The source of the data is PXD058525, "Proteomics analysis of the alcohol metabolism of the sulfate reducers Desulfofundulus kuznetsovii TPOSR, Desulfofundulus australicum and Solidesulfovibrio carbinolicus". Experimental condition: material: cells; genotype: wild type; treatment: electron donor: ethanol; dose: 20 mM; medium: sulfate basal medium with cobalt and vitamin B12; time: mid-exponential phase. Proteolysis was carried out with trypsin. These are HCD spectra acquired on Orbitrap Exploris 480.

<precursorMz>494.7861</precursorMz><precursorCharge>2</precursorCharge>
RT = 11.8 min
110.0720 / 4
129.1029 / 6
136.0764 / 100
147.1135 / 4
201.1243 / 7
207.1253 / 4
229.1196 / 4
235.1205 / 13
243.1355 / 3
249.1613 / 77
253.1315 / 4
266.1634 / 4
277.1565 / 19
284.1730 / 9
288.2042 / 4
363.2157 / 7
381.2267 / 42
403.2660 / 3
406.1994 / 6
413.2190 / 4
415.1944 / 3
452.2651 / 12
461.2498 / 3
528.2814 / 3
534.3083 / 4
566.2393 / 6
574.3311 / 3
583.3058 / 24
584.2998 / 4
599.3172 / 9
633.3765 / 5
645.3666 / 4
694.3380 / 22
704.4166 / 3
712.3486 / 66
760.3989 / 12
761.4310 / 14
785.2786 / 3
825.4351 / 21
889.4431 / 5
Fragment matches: y1 (147.1135), y4 (403.2660), y5 (534.3083), y6 (633.3765), y7 (704.4166), y8 (761.4310), y8(2+) (381.2267), y1-H2O (129.1029), b10-NH3 (825.4351), b10-NH3(2+) (413.2190)
Call: GGLGAVMGAKK
Assignment confidence: secure, 99%
Modifications: none; Theoretical neutral mass: 987.5535 Da; Precursor error: +4.2 ppm; Explained intensity: 19%; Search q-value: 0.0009; Protein match: Aldehyde ferredoxin oxidoreductase (C3Y92_00790, A0A4V0YQC8); Location: 187-197; Precursor neutral mass: 987.558 Da
Likely co-fragmented peptide: YLEMAPHK, charge 2, m/z 494.75; its peaks: b2 (277.1565), y2 (284.1730), b3 (406.1994), y4 (452.2651), y5 (583.3058), y6 (712.3486)